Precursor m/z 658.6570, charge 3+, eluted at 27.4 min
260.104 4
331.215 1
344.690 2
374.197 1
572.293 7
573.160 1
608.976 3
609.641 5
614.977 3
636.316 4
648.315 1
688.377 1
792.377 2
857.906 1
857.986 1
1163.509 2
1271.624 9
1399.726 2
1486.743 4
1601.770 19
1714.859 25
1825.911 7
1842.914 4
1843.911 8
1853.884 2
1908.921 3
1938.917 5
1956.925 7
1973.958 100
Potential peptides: {"MQIDSKPEELDEIDRR": "confident, 99%"}
PTMs: none; Theoretical neutral mass: 1972.9524 Da; Precursor error: -1.6 ppm; Explained intensity: 82%; Bonds covered: 8 of 15; Protein: Chaperone protein ClpB (clpB, Q9A9T4); Position in protein: 403-418; Organism: Caulobacter vibrioides; Residues whose order the peaks leave open: P7-D11, E12-D14
Explained peaks:
m/z 260.104: b(2)
m/z 331.215: y(2)
m/z 344.690: y(5)^2+
m/z 572.293: y(14)^3+
m/z 614.977: y(15)^3+
m/z 636.316: y(10)^2+
m/z 688.377: y(5)
m/z 792.377: y(13)-18^2+
m/z 1271.624: y(10)
m/z 1399.726: y(11)
m/z 1486.743: y(12)
m/z 1601.770: y(13)
m/z 1714.859: y(14)
m/z 1825.911: y(15)-17
m/z 1842.914: y(15)
m/z 1973.958: p

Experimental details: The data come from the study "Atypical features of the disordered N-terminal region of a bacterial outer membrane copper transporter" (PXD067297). Sample from Caulobacter vibrioides NA1000. Conditions of this sample: strain: NA1000; medium: PYE. Digestion of the proteins employed trypsin. Spectra from timsTOF Pro.